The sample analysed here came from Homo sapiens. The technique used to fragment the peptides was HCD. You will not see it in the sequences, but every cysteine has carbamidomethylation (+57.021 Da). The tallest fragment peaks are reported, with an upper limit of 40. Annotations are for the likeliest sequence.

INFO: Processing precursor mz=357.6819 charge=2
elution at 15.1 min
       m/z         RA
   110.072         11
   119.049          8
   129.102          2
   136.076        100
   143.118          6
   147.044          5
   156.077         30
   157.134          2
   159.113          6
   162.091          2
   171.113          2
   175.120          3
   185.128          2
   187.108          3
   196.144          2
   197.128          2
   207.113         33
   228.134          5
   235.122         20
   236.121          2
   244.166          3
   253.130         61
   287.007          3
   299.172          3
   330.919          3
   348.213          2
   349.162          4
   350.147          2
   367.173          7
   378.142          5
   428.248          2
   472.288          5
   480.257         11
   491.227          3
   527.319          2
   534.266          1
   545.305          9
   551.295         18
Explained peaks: 136.076 [imm Y]; 253.130 [y2]; 207.113 [a2]; 156.077 [y1]; 235.122 [y2-H2O]; 551.295 [y5]; 110.072 [imm H]; 480.257 [y4]; 367.173 [y3]; 228.134 [int IN]; 349.162 [y3-H2O]; 299.172 [int AIN]; 350.147 [y3-NH3]; 157.134 [int AI-CO]; 185.128 [int AI]; 534.266 [y5-NH3]
Best hit: YAINPH 0.99
PTMs: none | Elemental formula: C33H47N9O9 | Precursor mass error: -0.6 ppm | Bonds covered: 5 of 5 | Source protein: RNA-binding protein NOB1 (NOB1, Q9ULX3) | Observed mass: 713.349 Da